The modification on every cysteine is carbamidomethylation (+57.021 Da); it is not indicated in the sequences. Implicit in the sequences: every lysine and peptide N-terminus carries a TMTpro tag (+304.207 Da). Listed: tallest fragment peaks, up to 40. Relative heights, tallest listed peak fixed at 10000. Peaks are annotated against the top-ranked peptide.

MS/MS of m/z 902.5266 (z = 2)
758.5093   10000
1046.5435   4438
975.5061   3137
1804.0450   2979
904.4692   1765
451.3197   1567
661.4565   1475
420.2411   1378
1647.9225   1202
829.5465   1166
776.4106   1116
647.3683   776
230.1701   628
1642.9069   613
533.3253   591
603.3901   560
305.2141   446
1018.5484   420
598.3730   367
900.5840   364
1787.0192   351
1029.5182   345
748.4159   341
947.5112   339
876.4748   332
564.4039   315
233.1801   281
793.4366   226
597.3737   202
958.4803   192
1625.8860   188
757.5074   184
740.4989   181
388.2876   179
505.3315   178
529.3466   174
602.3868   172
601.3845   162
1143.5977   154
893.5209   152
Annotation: y1 +K at 451.3197 | y2 +L at 564.4039 | y3 +P at 661.4565 | y4 +P at 758.5093 | y5 +A at 829.5465 | y6 +A at 900.5840 | b1 +D at 420.2411 | b2 +L at 533.3253 | b3 +N at 647.3683 | b4 +E at 776.4106 | b5 +Q at 904.4692 | b6 +A at 975.5061 | b7 +A at 1046.5435 | b8 +P at 1143.5977 | y4-H2O at 740.4989 | b6-NH3 at 958.4803 | b7-NH3 at 1029.5182 | a2 at 505.3315 | a4 at 748.4159 | a5 at 876.4748 | a6 at 947.5112 | a7 at 1018.5484 | parent-H2O 2+ at 893.5209 | parent at 1804.0450 | intact tag at 305.2141
Best candidate: DLNEQAAPPLK
Assignment confidence: 99%
Molecular formula: C68[13C]14H136N16[15N]4O24
Backbone bonds with an ion: 10 of 10
Species: Python bivittatus
Residues whose order the peaks leave open: none

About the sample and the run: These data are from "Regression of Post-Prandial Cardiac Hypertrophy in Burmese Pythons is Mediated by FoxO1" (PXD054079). The sample was sourced from Python bivittatus. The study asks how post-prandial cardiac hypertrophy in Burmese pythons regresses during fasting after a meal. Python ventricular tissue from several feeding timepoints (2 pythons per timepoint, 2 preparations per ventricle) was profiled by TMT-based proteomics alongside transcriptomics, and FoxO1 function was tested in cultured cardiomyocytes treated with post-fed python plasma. Sample details: material: heart ventricle tissue; mixed: pooled feeding timepoints (TMT multiplex). Enzymatic digestion was performed using trypsin. The mass spectrometer was Q Exactive HF-X. The peak lists were processed by MaxQuant, which moves fragments of known charge to their 1+ m/z.